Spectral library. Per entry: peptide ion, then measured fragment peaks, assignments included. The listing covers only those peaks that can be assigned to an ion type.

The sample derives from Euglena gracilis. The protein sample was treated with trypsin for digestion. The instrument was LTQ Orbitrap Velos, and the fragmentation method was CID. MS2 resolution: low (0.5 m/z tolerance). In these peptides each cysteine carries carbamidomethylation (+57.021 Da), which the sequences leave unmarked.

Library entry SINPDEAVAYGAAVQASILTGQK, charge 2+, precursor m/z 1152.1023
546.37/11 = y5+, 709.44/9 = b7-H2O+, 746.41/14 = y7+, 747.56/9 = y7+ iso1, 808.42/14 = b8-H2O+,
817.49/13 = y8+, 879.58/21 = b9-H2O+, 928.53/17 = y9-NH3+, 929.52/8 = y9-NH3+ iso1, 945.63/51 = y9+,
946.56/13 = y9+ iso1, 995.41/29 = y20++, 1042.60/11 = b10-H2O+, 1043.65/18 = b10-NH3+, 1044.68/37 = y10+,
1045.77/20 = y10+ iso1, 1060.61/12 = b10+, 1115.74/48 = y11+, 1116.79/18 = y11+ iso1, 1170.72/9 = b12-H2O+,
1186.86/32 = y12+, 1188.72/9 = b12+, 1241.64/10 = b13-H2O+, 1243.77/100 = y13+, 1244.79/55 = y13+ iso1,
1259.67/8 = b13+, 1340.83/9 = b14-H2O+, 1358.81/14 = b14+, 1406.92/71 = y14+, 1407.93/29 = y14+ iso1,
1477.90/58 = y15+, 1478.88/45 = y15+ iso1, 1539.72/8 = b16-H2O+, 1557.85/8 = b16+, 1577.06/18 = y16+,
1648.02/10 = y17+
Assignment confidence: confident, 99%